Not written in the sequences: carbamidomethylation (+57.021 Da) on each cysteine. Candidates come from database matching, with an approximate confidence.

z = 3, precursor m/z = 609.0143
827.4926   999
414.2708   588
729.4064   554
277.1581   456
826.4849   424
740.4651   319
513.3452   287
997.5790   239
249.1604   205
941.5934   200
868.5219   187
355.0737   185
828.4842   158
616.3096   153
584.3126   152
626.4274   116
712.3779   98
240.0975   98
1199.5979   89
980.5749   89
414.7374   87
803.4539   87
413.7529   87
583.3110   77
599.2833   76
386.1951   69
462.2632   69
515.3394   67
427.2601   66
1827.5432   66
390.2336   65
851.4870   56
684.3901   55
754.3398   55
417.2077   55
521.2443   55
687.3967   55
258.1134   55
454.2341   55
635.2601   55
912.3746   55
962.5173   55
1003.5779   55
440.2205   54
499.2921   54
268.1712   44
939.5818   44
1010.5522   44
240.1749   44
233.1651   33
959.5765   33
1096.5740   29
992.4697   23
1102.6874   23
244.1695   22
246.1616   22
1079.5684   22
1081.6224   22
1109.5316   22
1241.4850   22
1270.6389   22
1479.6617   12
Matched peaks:
244.1695,y2 +PK
616.3096,y5 +GWE
729.4064,y6 +L
828.4842,y7 +V
414.7374,y7^2
868.5219,b8
997.5790,b9 +E
499.2921,b9^2
599.2833,y5-17
712.3779,y6-17
851.4870,b8-17
Match: KPDISKAKEVLGWEPK
Estimated probability: 90%
Theoretical neutral mass: 1824.0145 Da; Mass error: +3.6 ppm; Share of listed intensity explained: 22%; Observed mass: 1824.021 Da; Order taken from the database: K1-K8, G12-E14, P15-K16

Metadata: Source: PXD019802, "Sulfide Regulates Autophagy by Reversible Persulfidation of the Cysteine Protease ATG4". Source species: Arabidopsis thaliana. The study asks whether hydrogen sulfide controls autophagy in Arabidopsis through persulfidation of the cysteine protease ATG4. For proteomics, leaves of soil-grown wild-type plants sprayed with water or abscisic acid (ABA) for 0, 3 and 6 h were enriched for persulfidated proteins. Three biological replicates were analysed by DDA and SWATH-MS. Leaf proteins were tag-switch labelled and persulfidated proteins enriched on streptavidin beads, TCA/acetone precipitated and trypsin digested. Analysis by nano-LC-MS/MS on a TripleTOF 5600, with DDA for the spectral library and SWATH-DIA for quantitation. The digest was prepared with trypsin. The instrument was TripleTOF 5600.